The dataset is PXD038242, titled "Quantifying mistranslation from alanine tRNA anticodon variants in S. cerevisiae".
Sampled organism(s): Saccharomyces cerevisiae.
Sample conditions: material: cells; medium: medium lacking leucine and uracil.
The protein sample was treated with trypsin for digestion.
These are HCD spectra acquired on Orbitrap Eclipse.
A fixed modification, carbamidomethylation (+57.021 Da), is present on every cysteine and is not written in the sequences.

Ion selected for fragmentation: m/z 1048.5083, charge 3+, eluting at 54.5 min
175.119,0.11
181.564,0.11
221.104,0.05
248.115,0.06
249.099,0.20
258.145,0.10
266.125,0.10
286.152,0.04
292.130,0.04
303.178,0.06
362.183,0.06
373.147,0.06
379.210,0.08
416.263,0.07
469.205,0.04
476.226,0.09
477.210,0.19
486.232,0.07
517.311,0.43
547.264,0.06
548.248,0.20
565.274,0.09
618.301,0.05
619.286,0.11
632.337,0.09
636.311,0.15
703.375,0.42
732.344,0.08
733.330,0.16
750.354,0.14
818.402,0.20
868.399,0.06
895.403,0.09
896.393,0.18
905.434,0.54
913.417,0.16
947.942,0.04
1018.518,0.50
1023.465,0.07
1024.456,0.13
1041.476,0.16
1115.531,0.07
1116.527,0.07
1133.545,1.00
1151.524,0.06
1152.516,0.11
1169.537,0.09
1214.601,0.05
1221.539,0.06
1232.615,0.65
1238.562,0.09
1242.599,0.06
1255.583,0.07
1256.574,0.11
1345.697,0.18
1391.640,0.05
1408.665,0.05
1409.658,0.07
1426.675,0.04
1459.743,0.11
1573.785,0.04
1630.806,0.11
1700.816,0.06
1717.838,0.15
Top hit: QHLDAANYQQSK(+42.01)SGNNLVDLSDADTLQR (confidence 99%)
PTMs: acetylation on K12
Calculated monoisotopic mass: 3142.4915 Da
Precursor mass error: +3.7 ppm
Intensity explained: 94%
Bonds covered: 25 of 27
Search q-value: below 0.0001
Organism: Saccharomyces cerevisiae
Observed mass: 3142.503 Da
Peak assignments: {"y1": 175.119, "b2-H2O": 248.115, "b2-NH3": 249.099, "internal SK(+42.01)": 258.145, "b2": 266.125, "y2-NH3": 286.152, "internal YQ": 292.130, "y2": 303.178, "b3-NH3": 362.183, "internal SGNN": 373.147, "b3": 379.210, "y3": 416.263, "b4-H2O": 476.226, "b4-NH3": 477.210, "y4": 517.311, "b5-H2O": 547.264, "b5-NH3": 548.248, "b5": 565.274, "b6-H2O": 618.301, "b6-NH3": 619.286, "y5": 632.337, "b6": 636.311, "y6": 703.375, "b7-H2O": 732.344, "b7-NH3": 733.330, "b7": 750.354, "y7": 818.402, "b8-H2O": 895.403, "b8-NH3": 896.393, "y8": 905.434, "b8": 913.417, "b17-NH3^2": 947.942, "y9": 1018.518, "b9-H2O": 1023.465, "b9-NH3": 1024.456, "b9": 1041.476, "y10-H2O": 1115.531, "y10-NH3": 1116.527, "y10": 1133.545, "b10-H2O": 1151.524, "b10-NH3": 1152.516, "b10": 1169.537, "y11-H2O": 1214.601, "y11": 1232.615, "b11-H2O": 1238.562, "b11": 1256.574, "y12": 1345.697, "b12-H2O": 1408.665, "b12-NH3": 1409.658, "b12": 1426.675, "y13": 1459.743, "y14": 1573.785, "y15": 1630.806, "y16-NH3": 1700.816, "y16": 1717.838}